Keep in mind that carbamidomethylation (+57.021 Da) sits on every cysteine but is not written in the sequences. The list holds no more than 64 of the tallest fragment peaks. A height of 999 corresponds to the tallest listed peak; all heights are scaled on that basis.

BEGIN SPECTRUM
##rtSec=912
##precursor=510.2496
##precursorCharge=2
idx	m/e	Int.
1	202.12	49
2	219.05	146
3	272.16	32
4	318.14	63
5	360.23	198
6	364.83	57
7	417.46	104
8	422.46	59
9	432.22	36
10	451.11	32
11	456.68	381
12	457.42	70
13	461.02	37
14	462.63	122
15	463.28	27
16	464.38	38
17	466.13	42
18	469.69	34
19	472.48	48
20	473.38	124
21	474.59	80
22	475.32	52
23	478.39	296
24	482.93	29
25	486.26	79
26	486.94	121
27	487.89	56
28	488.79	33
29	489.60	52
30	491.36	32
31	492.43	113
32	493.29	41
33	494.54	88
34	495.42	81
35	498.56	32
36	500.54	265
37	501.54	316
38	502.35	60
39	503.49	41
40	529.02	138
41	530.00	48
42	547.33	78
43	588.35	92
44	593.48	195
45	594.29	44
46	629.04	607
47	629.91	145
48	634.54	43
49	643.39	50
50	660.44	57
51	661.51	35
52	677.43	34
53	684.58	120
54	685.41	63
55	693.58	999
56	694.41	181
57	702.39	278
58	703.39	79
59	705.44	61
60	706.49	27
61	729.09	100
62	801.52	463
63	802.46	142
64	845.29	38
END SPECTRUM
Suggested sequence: AM(ox)VNDLGQR, high
Mass error: -1.9 ppm
Share of listed intensity explained: 28%
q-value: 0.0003
From protein: Translation initiation factor IF-2 (infB, P65133)
Taxon: Staphylococcus aureus
Measured neutral mass: 1018.485 Da
Order taken from the database: A1-M2, G7-R9
Matched peaks: 360.23 (y3) | 473.38 (y4) | 588.35 (y5) | 702.39 (y6) | 801.52 (y7) | 219.05 (b2) | 318.14 (b3) | 432.22 (b4) | 547.33 (b5) | 660.44 (b6) | 643.39 (b6-NH3) | 501.54 (parent-H2O(2+)) | 703.39 (y6 M+1) | 802.46 (y7 M+1)

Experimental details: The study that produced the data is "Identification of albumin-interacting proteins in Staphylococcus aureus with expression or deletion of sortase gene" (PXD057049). The sample comes from Staphylococcus aureus. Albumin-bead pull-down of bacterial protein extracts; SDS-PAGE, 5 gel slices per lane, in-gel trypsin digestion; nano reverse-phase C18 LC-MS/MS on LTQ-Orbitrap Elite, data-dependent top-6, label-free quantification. Conditions of this sample: genotype: srtA deletion; treatment: albumin bait; extract: albumin pull-down. Proteolysis: trypsin. Recorded with CID fragmentation (instrument: LTQ Orbitrap Elite). Expect fragment mass errors of up to 0.5 m/z.